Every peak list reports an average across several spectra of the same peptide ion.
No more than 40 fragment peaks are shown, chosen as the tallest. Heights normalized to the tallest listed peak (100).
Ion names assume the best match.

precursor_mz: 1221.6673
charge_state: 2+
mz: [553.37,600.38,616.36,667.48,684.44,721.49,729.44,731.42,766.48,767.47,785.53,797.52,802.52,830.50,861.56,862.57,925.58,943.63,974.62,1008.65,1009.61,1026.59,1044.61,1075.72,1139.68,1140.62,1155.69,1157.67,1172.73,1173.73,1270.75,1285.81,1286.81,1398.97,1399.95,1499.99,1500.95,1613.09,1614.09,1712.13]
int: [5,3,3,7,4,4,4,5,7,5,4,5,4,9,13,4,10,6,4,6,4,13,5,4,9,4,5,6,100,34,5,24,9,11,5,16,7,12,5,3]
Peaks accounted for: b_8-H2O (553.37), b_9 (731.42), a_10 (802.52), b_10 (830.50), y_8 (861.56), y_8 isotope (862.57), b_11-H2O (925.58), b_11 (943.63), y_9 (974.62), b_12-H2O (1026.59), b_12 (1044.61), y_10 (1075.72), b_13-H2O (1139.68), b_13-H2O isotope (1140.62), y_11-NH3 (1155.69), b_13 (1157.67), y_11 (1172.73), y_11 isotope (1173.73), b_14 (1270.75), y_12 (1285.81), y_12 isotope (1286.81), y_13 (1398.97), y_13 isotope (1399.95), y_14 (1499.99), y_14 isotope (1500.95), y_15 (1613.09), y_15 isotope (1614.09), y_16 (1712.13)
Best hit: LTGAGGGGC[Carbamidomethyl]VLTLIPTLSANTVLEK
Conf.: 90%
PTMs: carbamidomethylation on C9
Elemental formula: C106H184N28O35S
Calculated mass: 2441.3200 Da
Bonds covered: 9 of 24

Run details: Sample origin: Zea mays. Peptides were fragmented with HCD. Low-resolution MS/MS; allow 0.5 m/z on fragment masses.